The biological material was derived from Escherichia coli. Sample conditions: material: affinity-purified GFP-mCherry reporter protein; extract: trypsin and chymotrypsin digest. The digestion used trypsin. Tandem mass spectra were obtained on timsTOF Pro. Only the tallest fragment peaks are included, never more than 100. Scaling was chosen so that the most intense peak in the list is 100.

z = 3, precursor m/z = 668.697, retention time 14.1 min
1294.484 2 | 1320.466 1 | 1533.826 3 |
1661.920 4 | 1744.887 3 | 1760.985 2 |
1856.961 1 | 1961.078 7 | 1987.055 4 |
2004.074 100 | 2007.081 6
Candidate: (carb)-AEVKFEGDTLVNRIELK
How sure: long shot
Neutral mass: 2003.069 Da
What each peak is: 1533.826 y13; 1661.920 y14; 1744.887 b15; 1760.985 y15; 2004.074 prec